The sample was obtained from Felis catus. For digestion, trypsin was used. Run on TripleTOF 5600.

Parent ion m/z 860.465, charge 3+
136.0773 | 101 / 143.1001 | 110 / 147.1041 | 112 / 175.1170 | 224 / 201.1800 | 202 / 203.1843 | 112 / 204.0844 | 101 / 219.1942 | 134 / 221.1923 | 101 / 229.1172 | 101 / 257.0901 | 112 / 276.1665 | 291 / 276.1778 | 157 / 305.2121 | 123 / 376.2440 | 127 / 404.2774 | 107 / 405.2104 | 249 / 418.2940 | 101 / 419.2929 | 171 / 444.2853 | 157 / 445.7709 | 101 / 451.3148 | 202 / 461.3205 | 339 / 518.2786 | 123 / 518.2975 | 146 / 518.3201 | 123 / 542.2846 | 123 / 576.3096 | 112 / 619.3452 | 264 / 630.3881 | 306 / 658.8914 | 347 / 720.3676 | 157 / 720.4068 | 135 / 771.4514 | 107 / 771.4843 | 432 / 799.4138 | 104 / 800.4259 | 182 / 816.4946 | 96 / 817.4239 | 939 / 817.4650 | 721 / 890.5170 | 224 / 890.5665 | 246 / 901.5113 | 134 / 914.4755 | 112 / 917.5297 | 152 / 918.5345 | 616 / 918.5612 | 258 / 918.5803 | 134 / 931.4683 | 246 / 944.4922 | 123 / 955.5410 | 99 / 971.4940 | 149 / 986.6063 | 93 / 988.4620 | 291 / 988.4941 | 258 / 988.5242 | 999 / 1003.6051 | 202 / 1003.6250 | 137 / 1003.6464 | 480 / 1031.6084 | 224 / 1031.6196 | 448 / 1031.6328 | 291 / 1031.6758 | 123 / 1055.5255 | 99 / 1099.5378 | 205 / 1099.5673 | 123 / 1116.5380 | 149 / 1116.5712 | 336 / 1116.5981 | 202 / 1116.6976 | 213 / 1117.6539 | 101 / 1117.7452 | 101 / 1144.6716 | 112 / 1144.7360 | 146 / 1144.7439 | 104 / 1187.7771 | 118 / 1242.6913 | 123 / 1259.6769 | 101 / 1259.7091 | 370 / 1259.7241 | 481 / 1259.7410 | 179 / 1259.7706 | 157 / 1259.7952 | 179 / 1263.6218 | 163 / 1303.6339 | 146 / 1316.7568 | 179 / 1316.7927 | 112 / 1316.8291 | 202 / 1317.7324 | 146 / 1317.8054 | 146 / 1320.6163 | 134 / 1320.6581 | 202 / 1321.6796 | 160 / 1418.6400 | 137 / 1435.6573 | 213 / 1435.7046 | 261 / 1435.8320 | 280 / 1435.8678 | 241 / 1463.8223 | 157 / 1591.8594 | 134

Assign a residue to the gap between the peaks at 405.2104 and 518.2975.
The gap equals 113.0871 and corresponds to leucine or isoleucine (L/I), which has a residue mass of 113.0841.

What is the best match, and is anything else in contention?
{"[+304.2054]-RPVGGFLLDGFQGNPTTLETR": "99%"}

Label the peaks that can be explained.
175.1170 y1, 276.1665 y2, 305.2121 intact tag, 405.2104 y3, 461.3205 b1, 518.2975 y4, 542.2846 internal-PTTLE, 619.3452 y5, 658.8914 b10++, 771.4843 b5, 800.4259 y7-NH3, 901.5113 b6-NH3, 914.4755 y8-NH3, 918.5345 b6, 931.4683 y8, 971.4940 y9-NH3, 988.4941 y9, 1031.6328 b7, 1099.5378 y10-NH3, 1116.5712 y10, 1144.7360 b8, 1242.6913 b9-NH3, 1259.7410 b9, 1263.6218 y11, 1303.6339 y12-NH3, 1316.7568 b10, 1320.6581 y12, 1418.6400 y13-NH3, 1435.7046 y13, 1435.8320 a11, 1463.8223 b11, 1591.8594 b12

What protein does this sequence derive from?
Queuine tRNA-ribosyltransferase accessory subunit 2 (QTRT2, A0ABI7XN77), residues 212 to 232.